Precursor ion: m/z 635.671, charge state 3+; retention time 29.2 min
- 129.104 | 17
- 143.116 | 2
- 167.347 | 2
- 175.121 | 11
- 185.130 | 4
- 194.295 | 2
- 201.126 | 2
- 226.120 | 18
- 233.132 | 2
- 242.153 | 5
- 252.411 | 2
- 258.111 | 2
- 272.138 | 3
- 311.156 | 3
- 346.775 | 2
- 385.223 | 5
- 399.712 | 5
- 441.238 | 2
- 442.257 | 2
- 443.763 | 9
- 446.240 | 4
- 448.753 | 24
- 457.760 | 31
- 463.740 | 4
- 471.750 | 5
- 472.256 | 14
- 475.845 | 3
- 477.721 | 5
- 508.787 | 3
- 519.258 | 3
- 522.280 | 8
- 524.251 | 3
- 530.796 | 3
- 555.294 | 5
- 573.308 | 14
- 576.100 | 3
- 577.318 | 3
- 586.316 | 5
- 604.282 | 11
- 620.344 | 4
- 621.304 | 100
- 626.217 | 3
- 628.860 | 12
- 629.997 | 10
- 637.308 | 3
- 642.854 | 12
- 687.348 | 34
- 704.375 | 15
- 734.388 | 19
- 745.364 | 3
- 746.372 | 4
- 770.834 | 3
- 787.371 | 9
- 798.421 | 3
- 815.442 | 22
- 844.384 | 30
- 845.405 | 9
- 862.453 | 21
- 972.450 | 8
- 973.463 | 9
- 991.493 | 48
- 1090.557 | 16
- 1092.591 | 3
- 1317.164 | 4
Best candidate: RDISTNKVEQIPYGER - 99%
Mods: none | Chemical formula: C81H133N25O28 | Theoretical neutral mass: 1903.9752 Da | Explained intensity: 67% | Bond coverage: 12 of 15
Fragment matches: 175.121 is y1+, 524.251 is y4+, 621.304 is y5+, 311.156 is y5++, 734.388 is y6+, 862.453 is y7+, 991.493 is y8+, 1090.557 is y9+, 272.138 is b2+, 385.223 is b3+, 472.256 is b4+, 573.308 is b5+, 687.348 is b6+, 815.442 is b7+, 457.760 is b8++, 522.280 is b9++, 586.316 is b10++, 642.854 is b11++, 604.282 is y5-NH3+, 555.294 is b5-H2O+, 798.421 is b7-NH3+, 399.712 is b7-NH3++, 448.753 is b8-H2O++, 629.997 is p-NH3+++, 201.126 is int IS, 242.153 is int QI, 258.111 is int EQ

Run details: Sampled organism(s): Homo sapiens. Frag. method: HCD.